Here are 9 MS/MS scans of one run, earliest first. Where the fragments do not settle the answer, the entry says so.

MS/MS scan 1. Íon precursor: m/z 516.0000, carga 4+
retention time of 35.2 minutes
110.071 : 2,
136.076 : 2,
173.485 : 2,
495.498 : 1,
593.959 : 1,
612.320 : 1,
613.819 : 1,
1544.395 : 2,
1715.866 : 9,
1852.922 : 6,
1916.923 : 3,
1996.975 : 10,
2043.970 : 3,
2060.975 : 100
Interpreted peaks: imm(H) = 110.071 | imm(Y) = 136.076 | y15(3+) = 593.959 | y6-17 = 612.320 | y11(2+) = 613.819 | y15-64 = 1715.866 | y16-64 = 1852.922 | y16 = 1916.923 | precursor = 2060.975
Best candidate: GSHSM[Oxidation]RYFYTSVSRPGRG
Probability: 60%
Next best: something unlisted 40%
Observed mass: 2059.971 Da

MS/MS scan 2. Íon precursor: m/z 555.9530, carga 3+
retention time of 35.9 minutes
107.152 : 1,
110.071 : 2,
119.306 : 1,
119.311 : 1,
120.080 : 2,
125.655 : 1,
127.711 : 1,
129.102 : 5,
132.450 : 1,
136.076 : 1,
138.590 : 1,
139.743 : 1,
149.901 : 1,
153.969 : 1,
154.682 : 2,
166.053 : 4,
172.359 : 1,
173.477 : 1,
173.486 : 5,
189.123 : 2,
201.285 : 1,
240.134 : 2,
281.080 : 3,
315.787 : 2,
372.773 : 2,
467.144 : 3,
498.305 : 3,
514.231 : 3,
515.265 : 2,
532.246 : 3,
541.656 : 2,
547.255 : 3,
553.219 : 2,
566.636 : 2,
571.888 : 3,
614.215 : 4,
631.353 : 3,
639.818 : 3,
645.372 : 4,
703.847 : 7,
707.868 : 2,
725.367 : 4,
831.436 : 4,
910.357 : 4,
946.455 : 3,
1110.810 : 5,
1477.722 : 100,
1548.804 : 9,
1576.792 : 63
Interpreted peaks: b2-18(2+) = 120.080 | y2 = 189.123 | b2-17 = 240.134 | b4-17 = 515.265 | y6 = 631.353 | b10(2+) = 639.818 | b5 = 645.372 | b11(2+) = 703.847 | b12 = 1477.722 | a13 = 1548.804 | b13 = 1576.792
Best candidate: KQFQLM[Oxidation]ENSRQAVA
Probability: 90%
Modified residues: oxidation on M6
Precursor mass error: +4.0 ppm
Explained intensity: 68%
Taxon: Homo sapiens
Observed mass: 1664.837 Da

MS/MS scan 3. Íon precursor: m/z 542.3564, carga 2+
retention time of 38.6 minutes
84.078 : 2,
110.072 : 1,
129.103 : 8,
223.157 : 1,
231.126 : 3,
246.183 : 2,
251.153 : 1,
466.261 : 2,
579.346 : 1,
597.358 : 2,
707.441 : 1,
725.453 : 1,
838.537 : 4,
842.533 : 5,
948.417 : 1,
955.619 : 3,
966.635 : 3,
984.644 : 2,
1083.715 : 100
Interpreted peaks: imm(H) = 110.072 | y2 = 246.183 | b6-18 = 707.441 | b6 = 725.453 | b7 = 838.537 | y7 = 842.533 | y8 = 955.619 | b8 = 966.635 | precursor = 1083.715
Best candidate: KLFAKHIKV
Probability: 85%
Next best: something unlisted 15%
Modified residues: none
Precursor mass error: +1.7 ppm
Explained intensity: 84%
Taxon: Homo sapiens
Observed mass: 1082.698 Da

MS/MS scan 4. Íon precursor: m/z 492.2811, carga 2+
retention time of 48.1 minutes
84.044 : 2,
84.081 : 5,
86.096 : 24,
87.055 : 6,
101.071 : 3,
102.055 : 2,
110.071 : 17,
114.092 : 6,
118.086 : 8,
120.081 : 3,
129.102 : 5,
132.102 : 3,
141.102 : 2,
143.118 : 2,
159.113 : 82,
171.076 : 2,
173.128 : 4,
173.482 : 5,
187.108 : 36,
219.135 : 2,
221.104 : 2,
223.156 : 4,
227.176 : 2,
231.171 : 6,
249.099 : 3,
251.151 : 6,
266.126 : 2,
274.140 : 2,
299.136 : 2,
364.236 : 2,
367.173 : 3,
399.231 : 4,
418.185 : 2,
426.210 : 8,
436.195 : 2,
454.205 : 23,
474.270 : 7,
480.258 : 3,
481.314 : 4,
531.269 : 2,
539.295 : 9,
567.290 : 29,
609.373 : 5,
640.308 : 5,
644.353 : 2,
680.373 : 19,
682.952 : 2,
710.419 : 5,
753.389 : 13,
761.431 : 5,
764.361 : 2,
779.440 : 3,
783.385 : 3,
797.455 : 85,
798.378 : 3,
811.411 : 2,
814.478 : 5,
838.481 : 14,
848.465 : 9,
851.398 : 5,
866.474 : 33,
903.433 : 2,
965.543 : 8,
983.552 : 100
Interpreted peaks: imm(Q-17) = 84.044 | imm(L/I) = 86.096 | imm(Q) = 101.071 | imm(H) = 110.071 | y1 = 118.086 | a2 = 159.113 | b2 = 187.108 | int(HI-28) = 223.156 | int(IL) = 227.176 | y2 = 231.171 | int(HI) = 251.151 | int(QH) = 266.126 | b3 = 274.140 | int(HIL) = 364.236 | int(TQH) = 367.173 | y7(2+) = 399.231 | int(STQH) = 454.205 | int(TQHI) = 480.258 | y4 = 481.314 | y5 = 609.373 | b6 = 640.308 | y6 = 710.419 | b7 = 753.389 | y7-18 = 779.440 | y7 = 797.455 | a8 = 838.481 | b8-18 = 848.465 | b8 = 866.474 | precursor = 983.552
Best candidate: SVSTQHILV
Probability: 99%
Modified residues: none
Precursor mass error: +2.9 ppm
Explained intensity: 75%
Taxon: Homo sapiens
Observed mass: 982.548 Da

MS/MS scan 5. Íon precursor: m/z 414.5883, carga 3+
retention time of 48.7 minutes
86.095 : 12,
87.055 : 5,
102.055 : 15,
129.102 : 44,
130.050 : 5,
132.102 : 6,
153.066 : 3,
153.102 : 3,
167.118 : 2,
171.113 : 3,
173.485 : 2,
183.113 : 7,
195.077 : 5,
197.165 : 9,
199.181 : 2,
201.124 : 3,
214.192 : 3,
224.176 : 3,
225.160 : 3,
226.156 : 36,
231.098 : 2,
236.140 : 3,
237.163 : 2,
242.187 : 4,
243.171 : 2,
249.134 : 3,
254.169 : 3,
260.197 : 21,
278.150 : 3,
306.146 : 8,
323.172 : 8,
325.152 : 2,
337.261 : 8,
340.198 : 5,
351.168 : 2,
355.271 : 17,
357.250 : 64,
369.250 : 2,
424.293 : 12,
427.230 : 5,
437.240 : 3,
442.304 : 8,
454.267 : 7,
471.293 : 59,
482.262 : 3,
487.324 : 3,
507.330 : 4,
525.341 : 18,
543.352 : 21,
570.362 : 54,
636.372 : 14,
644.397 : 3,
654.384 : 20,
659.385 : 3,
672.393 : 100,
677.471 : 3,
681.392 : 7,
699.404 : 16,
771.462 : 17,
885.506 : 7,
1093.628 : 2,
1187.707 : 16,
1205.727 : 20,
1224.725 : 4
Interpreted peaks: imm(L/I) = 86.095 | imm(N) = 87.055 | imm(E) = 102.055 | y1 = 132.102 | int(IS-18) = 183.113 | int(IS) = 201.124 | a2 = 214.192 | b2-18 = 224.176 | b2-17 = 225.160 | int(PK) = 226.156 | int(TE) = 231.098 | b2 = 242.187 | y2-17 = 243.171 | y2 = 260.197 | b3-18 = 337.261 | int(NPK) = 340.198 | b3 = 355.271 | y3 = 357.250 | b4-18 = 424.293 | b4 = 442.304 | y4-17 = 454.267 | y4 = 471.293 | b5-18 = 525.341 | b5 = 543.352 | y5 = 570.362 | a6 = 644.397 | b6-18 = 654.384 | b6 = 672.393 | y6-18 = 681.392 | y6 = 699.404 | b7 = 771.462 | b8 = 885.506 | b10-17 = 1093.628
Best candidate: KLISTEVNPKL
Probability: 99%
Modified residues: none
Precursor mass error: +3.2 ppm
Explained intensity: 75%
Taxon: Homo sapiens
Observed mass: 1240.743 Da

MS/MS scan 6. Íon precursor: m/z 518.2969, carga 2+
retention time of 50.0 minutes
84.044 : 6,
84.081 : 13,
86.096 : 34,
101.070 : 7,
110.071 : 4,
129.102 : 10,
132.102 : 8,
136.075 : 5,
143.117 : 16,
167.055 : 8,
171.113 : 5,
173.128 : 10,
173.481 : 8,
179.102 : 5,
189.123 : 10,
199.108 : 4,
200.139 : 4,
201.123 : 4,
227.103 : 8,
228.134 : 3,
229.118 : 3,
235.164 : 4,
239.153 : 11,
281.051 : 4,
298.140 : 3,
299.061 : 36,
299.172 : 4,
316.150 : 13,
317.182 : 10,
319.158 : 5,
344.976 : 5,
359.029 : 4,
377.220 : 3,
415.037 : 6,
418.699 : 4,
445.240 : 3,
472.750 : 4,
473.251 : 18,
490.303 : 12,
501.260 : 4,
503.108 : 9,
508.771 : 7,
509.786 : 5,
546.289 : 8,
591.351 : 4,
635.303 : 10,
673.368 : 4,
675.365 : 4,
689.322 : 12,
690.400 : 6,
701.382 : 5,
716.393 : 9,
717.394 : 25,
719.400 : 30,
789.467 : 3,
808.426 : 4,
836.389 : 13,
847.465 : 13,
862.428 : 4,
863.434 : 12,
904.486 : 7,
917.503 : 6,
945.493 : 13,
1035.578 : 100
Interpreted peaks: imm(Q-17) = 84.044 | imm(K-17) = 84.081 | imm(L/I) = 86.096 | imm(Q) = 101.070 | y1 = 132.102 | y2-18 = 171.113 | y2 = 189.123 | y3-18 = 299.172 | y3 = 317.182 | b3 = 377.220 | y4 = 445.240 | b4 = 490.303 | precursor-17(2+) = 509.786 | y5 = 546.289 | b5 = 591.351 | b6 = 719.400 | b7 = 847.465 | b8 = 904.486 | precursor = 1035.578
Best candidate: KTFITQQGI
Probability: 99%
Modified residues: none
Precursor mass error: +3.1 ppm
Explained intensity: 44%
Taxon: Homo sapiens
Observed mass: 1034.579 Da

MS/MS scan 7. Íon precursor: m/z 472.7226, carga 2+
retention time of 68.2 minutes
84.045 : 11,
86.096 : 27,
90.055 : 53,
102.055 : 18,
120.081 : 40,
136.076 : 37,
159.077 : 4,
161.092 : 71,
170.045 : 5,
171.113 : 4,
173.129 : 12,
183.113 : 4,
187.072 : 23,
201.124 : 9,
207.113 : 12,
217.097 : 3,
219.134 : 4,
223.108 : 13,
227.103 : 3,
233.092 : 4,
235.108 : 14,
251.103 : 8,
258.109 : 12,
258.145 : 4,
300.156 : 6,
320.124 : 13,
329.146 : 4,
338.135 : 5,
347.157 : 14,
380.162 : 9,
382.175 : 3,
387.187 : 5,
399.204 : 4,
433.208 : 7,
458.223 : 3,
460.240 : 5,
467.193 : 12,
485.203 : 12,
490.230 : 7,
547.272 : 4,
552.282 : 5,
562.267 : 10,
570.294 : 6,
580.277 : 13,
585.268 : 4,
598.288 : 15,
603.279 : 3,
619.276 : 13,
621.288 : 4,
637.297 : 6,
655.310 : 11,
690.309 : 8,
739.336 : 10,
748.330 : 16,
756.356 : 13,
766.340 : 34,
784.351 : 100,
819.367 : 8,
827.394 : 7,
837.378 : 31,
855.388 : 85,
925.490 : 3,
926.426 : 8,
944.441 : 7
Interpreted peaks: imm(E-18) = 84.045 | imm(L/I) = 86.096 | y1 = 90.055 | imm(E) = 102.055 | imm(F) = 120.081 | imm(Y) = 136.076 | int(GE-28) = 159.077 | y2 = 161.092 | int(LG) = 171.113 | int(SL-28) = 173.129 | int(SL-18) = 183.113 | int(GE) = 187.072 | int(SL) = 201.124 | a2 = 207.113 | b2-18 = 217.097 | int(SY-28) = 223.108 | int(SY-18) = 233.092 | b2 = 235.108 | int(SY) = 251.103 | int(GEA) = 258.109 | int(SLG) = 258.145 | int(LGE) = 300.156 | int(SYS-18) = 320.124 | y4-18 = 329.146 | int(SYS) = 338.135 | y4 = 347.157 | b3-18 = 380.162 | int(SLGE) = 387.187 | y5 = 460.240 | b4-18 = 467.193 | b4 = 485.203 | y6 = 547.272 | a5 = 570.294 | b5-18 = 580.277 | b5 = 598.288 | b6-18 = 637.297 | b6 = 655.310 | a7 = 756.356 | b7-18 = 766.340 | b7 = 784.351 | a8 = 827.394 | b8-18 = 837.378 | b8 = 855.388 | precursor = 944.441
Best candidate: FSYSLGEAA
Probability: 99%
Modified residues: none
Precursor mass error: +2.0 ppm
Explained intensity: 86%
Taxon: Homo sapiens
Observed mass: 943.431 Da

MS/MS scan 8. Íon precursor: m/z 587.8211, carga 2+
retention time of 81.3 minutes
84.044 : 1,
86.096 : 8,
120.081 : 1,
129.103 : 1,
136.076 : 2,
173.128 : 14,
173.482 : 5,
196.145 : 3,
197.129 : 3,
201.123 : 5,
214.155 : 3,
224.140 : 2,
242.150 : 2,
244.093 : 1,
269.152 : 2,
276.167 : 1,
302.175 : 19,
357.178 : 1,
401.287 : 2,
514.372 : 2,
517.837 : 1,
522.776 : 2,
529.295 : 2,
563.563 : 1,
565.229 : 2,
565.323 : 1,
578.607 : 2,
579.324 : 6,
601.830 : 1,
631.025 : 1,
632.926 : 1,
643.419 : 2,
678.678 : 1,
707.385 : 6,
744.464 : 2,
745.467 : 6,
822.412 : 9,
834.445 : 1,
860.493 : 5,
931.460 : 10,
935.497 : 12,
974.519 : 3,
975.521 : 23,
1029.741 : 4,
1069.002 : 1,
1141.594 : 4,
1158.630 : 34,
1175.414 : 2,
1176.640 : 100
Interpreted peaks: imm(E-18) = 84.044 | imm(L/I) = 86.096 | a2 = 173.128 | b2 = 201.123 | y3 = 401.287 | y4 = 514.372 | y5 = 643.419 | y6 = 744.464 | y8 = 974.519
Best candidate: SLDDTELRLL
Probability: 90%
Modified residues: none
Precursor mass error: +3.0 ppm
Explained intensity: 12%
Taxon: Homo sapiens
Observed mass: 1173.628 Da

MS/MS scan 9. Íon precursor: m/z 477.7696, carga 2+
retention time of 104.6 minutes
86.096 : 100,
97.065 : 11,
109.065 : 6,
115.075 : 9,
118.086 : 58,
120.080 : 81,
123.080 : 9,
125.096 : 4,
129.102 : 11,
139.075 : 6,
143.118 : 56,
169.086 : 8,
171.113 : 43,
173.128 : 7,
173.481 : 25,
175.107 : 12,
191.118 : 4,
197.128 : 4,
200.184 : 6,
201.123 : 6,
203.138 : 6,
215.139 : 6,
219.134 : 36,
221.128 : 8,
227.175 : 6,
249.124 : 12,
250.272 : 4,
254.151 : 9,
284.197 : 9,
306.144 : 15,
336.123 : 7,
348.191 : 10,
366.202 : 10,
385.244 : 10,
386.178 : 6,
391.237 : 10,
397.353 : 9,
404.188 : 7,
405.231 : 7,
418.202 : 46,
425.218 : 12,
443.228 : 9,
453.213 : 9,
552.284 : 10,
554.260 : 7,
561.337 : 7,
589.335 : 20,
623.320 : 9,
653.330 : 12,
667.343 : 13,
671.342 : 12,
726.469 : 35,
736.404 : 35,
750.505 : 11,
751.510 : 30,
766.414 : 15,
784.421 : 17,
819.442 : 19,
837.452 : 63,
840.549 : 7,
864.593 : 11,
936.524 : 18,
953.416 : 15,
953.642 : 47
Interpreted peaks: imm(L/I) = 86.096 | y1 = 118.086 | imm(F) = 120.080 | a2 = 143.118 | b2 = 171.113 | int(IT-18) = 197.128 | y2-18 = 201.123 | int(IT) = 215.139 | y2 = 219.134 | int(FT-28) = 221.128 | int(FT) = 249.124 | b3 = 284.197 | int(TGF) = 306.144 | y3-18 = 348.191 | y3 = 366.202 | b4 = 385.244 | int(TGFF) = 453.213 | y5-18 = 552.284 | a6 = 561.337 | b6 = 589.335 | y6-18 = 653.330 | y6 = 671.342 | b7 = 736.404 | y7-18 = 766.414 | y7 = 784.421 | b8-18 = 819.442 | b8 = 837.452
Best candidate: AVITGFFTV
Probability: 99%
Modified residues: none
Precursor mass error: +2.5 ppm
Explained intensity: 60%
Taxon: Homo sapiens
Observed mass: 953.525 Da

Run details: This sample is of Homo sapiens origin. Sample details: run type: fraction series; strain: SK-N-MC expressing HLA-A*02:01; material: cells; health: Ewing sarcoma; treatment: untreated; extract: HLA class I peptides (bb7.2 immunoprecipitation); fraction: 8. Protease digestion: not performed. The instrument used was Orbitrap Fusion.